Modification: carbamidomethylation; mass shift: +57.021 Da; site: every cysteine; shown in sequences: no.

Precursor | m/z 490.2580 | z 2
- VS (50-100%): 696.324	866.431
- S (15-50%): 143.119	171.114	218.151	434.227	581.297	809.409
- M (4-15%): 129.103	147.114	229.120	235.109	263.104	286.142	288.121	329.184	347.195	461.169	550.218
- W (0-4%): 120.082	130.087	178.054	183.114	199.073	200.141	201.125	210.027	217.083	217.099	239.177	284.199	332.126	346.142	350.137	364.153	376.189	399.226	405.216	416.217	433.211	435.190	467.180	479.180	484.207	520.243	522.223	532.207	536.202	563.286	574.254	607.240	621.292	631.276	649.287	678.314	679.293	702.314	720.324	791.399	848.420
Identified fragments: 147.114 = y1, 218.151 = y2, 347.195 = y3, 434.227 = y4, 581.297 = y5, 696.324 = y6, 809.409 = y7, 866.431 = y8, 171.114 = b2, 284.199 = b3, 399.226 = b4, 129.103 = y1-H2O, 130.087 = y1-NH3, 200.141 = y2-H2O, 201.125 = y2-NH3, 329.184 = y3-H2O, 416.217 = y4-H2O, 563.286 = y5-H2O, 678.314 = y6-H2O, 679.293 = y6-NH3, 791.399 = y7-H2O, 848.420 = y8-H2O, 143.119 = a2, 199.073 = internal SE-H2O, 217.083 = internal SE, 217.099 = internal FS-H2O, 229.120 = internal ID, 235.109 = internal FS, 263.104 = internal DF, 286.142 = internal GID, 288.121 = internal SEA, 332.126 = internal DFS-H2O, 346.142 = internal FSE-H2O, 350.137 = internal DFS, 364.153 = internal FSE, 376.189 = internal IDF, 433.211 = internal GIDF, 435.190 = internal FSEA, 479.180 = internal DFSE, 120.082 = imm F
Candidate: LGIDFSEAK (99%)
Modified residues: none
Elemental formula: C44H70N10O15
Bonds covered: 8 of 8
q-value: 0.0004
Neutral mass: 978.501 Da
Order not fixed by the main ion series: none

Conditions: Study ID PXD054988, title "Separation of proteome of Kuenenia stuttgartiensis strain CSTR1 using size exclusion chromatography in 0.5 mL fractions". The material is from Candidatus Kuenenia stuttgartensis. The sample: run type: fraction series; strain: CSTR1; material: cell extract; extract: size exclusion fraction F18 (0.5 mL); fraction: F18. Proteolysis: trypsin. Spectra were recorded on Orbitrap Fusion using HCD fragmentation.